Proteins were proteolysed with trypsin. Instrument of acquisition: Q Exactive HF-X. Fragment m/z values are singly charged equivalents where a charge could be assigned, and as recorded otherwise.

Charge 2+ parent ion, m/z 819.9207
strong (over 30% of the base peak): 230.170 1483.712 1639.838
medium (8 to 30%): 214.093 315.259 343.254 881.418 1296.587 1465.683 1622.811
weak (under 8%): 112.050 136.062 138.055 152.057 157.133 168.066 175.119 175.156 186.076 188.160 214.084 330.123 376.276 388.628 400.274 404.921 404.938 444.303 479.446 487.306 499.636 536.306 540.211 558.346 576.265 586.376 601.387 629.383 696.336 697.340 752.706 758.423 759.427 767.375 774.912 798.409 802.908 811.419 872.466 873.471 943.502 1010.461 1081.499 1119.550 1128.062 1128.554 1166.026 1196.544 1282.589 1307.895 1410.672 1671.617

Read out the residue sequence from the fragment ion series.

Converting the precursor at m/z 819.9207 (2+) to neutral mass gives 1637.827 Da.

With water plus a proton (19.018) as the starting point, the y ladder from the C-terminus reads:
y1 376.276: +357.258 = K(+229.16)
y2 536.306: +160.030 = C(+57.02)
y3 696.336: +160.030 = C(+57.02)
y4 767.375: +71.039 = A
y5 881.418: +114.043 = N
y6 1010.461: +129.043 = E
y7 1081.499: +71.038 = A
y9 1296.587: +215.088 = possibly N + T, or Q + S
What is left from the last y ion to MH+: 342.25 = L/I with the terminal +229.16

b series, read from the N-terminus, beginning at a proton (1.007):
b1 343.254: +342.247 = L/I with the terminal +229.16
b2 444.303: +101.049 = T
b3 558.346: +114.043 = N
b4 629.383: +71.037 = A
b5 758.423: +129.040 = E
b6 872.466: +114.043 = N
b7 943.502: +71.036 = A
From the final b ion to the full peptide (MH+, water subtracted): 677.32 = an unread stretch

Result: (+229.16)-LTNAENAC(+57.02)C(+57.02)K(+229.16), 1637.827 Da (calculated). The ladders do not distinguish L from I.

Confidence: 99%
Peaks accounted for: 230.17 [intact tag] | 315.26 [a1] | 343.25 [b1] | 376.28 [y1] | 444.30 [b2] | 536.31 [y2] | 558.35 [b3] | 601.39 [a4] | 629.38 [b4] | 696.34 [y3] | 758.42 [b5] | 767.38 [y4] | 872.47 [b6] | 881.42 [y5] | 943.50 [b7] | 1010.46 [y6] | 1081.50 [y7] | 1296.59 [y9]